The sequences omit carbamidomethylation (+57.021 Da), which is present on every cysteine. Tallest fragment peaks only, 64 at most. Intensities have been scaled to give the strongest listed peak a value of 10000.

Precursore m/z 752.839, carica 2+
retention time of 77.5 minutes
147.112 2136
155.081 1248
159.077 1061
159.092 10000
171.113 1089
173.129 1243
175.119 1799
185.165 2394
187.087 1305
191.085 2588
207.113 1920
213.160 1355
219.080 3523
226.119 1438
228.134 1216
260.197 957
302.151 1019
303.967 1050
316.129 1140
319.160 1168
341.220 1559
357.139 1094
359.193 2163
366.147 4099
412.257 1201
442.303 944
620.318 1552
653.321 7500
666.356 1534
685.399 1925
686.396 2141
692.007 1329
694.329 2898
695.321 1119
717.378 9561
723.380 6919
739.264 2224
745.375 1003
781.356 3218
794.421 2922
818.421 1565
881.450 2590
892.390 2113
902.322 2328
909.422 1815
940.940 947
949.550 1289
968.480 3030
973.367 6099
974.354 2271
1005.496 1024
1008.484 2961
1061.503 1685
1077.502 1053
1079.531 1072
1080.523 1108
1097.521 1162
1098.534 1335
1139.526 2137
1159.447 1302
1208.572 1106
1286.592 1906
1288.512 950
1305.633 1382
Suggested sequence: M(+15.99)AFMVQSPMFDGK (99%)
Bond coverage: 8 of 12
Precursor neutral mass: 1503.663 Da
Residues whose order the peaks leave open: M1-A2, P8-F10, D11-G12
Fragment annotation:
ion	m/z
y1+	147.112
b2-CH4SO+	155.081
a2+	191.085
b2+	219.080
b3-CH4SO+	302.151
y3+	319.160
b3+	366.147
y6+	694.329
y7+	781.356
y8-NH3+	892.390
y8+	909.422
y9+	1008.484
y10+	1139.526
y11+	1286.592

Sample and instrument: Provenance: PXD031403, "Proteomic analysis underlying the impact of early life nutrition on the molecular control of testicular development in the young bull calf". Sample from Bos taurus. Sample details: material: testes parenchyma. Peptides were generated by digestion with trypsin. Fragmentation by HCD; spectra measured on Q Exactive.